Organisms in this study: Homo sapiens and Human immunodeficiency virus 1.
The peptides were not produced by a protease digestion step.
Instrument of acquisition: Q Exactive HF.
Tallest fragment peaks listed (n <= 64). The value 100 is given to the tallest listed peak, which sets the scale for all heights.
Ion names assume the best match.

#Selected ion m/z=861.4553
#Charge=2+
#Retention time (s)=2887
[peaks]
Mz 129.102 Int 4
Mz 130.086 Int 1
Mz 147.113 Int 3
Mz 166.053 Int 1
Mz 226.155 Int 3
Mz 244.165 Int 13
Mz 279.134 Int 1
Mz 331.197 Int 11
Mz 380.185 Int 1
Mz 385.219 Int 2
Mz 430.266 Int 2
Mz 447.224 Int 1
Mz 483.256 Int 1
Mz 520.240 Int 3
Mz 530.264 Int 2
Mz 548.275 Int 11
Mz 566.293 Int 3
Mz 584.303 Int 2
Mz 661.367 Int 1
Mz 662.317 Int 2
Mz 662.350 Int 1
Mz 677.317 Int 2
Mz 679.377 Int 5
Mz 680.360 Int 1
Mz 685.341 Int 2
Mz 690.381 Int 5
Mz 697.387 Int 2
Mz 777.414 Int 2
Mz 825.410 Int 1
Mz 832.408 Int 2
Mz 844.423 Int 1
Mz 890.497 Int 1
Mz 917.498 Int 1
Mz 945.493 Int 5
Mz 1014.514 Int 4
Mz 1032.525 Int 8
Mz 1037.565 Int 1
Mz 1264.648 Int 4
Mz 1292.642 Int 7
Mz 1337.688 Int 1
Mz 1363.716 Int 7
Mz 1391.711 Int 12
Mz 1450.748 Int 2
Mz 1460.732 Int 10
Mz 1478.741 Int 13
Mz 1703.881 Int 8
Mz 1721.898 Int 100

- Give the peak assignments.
  y1-H2O at 129.102 | y1-NH3 at 130.086 | y1 at 147.113 | y2-H2O at 226.155 | y2 at 244.165 | y3 at 331.197 | b3 at 385.219 | y4 at 430.266 | internal SPYV at 447.224 | b5 at 685.341 | y6 at 690.381 | y7 at 777.414 | b6 at 832.408 | y8 at 890.497 | a7 at 917.498 | b7 at 945.493 | b8-H2O at 1014.514 | b8 at 1032.525 | y9 at 1037.565 | a10 at 1264.648 | b10 at 1292.642 | y11 at 1337.688 | a11 at 1363.716 | b11 at 1391.711 | a12 at 1450.748 | b12-H2O at 1460.732 | b12 at 1478.741 | precursor at 1721.898

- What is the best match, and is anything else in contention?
    RVEYHFLSPYVSPK [very strong, 99%]

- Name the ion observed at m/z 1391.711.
  The peak at m/z 1391.711 belongs to b11, i.e. the first 11 residues (RVEYHFLSPYV), charge 1+.

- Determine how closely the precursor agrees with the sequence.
  Calculated m/z: 861.4541; error: +1.4 ppm.

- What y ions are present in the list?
  y1, y2, y3, y4, y6, y7, y8, y9 and y11.

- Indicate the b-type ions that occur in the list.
  b3, b5, b6, b7, b8, b10, b11 and b12.